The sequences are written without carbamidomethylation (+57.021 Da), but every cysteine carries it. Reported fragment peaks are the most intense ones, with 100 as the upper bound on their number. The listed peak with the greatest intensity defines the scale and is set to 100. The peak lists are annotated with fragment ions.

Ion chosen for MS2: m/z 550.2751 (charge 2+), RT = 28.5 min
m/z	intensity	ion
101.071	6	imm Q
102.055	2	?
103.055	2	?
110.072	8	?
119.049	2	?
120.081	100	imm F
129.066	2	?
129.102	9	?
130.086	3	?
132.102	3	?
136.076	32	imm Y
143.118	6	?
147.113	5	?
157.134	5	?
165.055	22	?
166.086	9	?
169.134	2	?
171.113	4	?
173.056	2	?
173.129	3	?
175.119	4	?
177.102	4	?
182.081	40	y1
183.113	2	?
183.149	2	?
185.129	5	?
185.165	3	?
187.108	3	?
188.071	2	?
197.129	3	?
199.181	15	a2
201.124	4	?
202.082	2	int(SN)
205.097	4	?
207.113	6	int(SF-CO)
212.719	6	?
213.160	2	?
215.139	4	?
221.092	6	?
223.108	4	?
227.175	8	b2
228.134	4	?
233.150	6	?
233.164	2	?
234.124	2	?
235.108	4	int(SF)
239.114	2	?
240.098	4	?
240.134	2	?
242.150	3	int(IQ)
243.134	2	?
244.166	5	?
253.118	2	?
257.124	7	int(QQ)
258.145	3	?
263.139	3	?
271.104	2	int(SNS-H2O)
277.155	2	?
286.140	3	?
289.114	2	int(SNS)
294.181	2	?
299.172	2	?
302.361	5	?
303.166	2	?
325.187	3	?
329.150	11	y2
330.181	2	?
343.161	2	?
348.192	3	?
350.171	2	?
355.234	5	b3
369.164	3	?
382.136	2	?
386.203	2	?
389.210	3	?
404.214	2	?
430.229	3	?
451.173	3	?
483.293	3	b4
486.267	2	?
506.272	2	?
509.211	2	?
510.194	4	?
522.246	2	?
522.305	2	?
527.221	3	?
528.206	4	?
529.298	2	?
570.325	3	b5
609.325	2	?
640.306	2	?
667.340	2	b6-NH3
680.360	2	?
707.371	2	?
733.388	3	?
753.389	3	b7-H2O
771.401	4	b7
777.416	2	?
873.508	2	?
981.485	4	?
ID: LIQQSNSFY [0.99]
Mods: none
Molecular formula: C50H74N12O16
Calculated monoisotopic mass: 1098.5346 Da
Mass error: +1.0 ppm
Specificity: one end was not made by the enzyme
Order not fixed by the main ion series: N6-S7

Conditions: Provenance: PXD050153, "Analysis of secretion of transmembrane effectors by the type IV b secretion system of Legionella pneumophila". Sample from Legionella pneumophila. The protease here was trypsin. Tandem mass spectra were obtained on Q Exactive by means of HCD fragmentation.